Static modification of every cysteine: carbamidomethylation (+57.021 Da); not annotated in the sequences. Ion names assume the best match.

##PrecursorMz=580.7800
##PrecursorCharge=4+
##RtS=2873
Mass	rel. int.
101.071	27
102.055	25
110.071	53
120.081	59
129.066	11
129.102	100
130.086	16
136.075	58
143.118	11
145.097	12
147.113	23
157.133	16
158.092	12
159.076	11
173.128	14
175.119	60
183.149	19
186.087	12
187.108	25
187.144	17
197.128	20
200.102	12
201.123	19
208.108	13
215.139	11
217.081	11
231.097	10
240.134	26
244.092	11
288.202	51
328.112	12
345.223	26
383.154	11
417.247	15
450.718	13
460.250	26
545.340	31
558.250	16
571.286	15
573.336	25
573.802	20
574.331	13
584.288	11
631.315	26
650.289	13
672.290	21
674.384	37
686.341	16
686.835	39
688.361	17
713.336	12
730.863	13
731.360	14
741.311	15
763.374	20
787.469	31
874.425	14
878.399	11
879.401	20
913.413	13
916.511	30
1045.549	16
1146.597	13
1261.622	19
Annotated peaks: y1 175.119, y2 288.202, y3 417.247, y4 545.340, y5 674.384, y6 787.469, y7 916.511, y8 1045.549, y9 1146.597, y9^2+ 573.802, y10 1261.622, y10^2+ 631.315, y12^2+ 730.863, b5 558.250, b6 672.290, y1-NH3 158.092, y11-H2O^2+ 686.341, y11-NH3^2+ 686.835, b2-NH3 240.134, b2-H2O^2+ 120.081, b7-H2O 741.311, int. QG 186.087, int. AQ 200.102, int. DT 217.081, int. TE 231.097, int. QD 244.092, imm(Q) 101.071, imm(E) 102.055, y12^2+ M+1 731.360
Best hit: KQGEDNSTAQDTEELEKEIR
Confidence in the match: 0.99
Lower-ranked matches: none
Calculated monoisotopic mass: 2319.0826 Da; Precursor error: +3.6 ppm; Cleavages seen: 13 of 19; Protein match: Protein LYRIC (MTDH, Q86UE4); Position in protein: 451-470; Neutral mass: 2319.091 Da

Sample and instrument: The origin of the sample is Homo sapiens. Cleavage enzyme: trypsin. MS2 fragmentation method: HCD.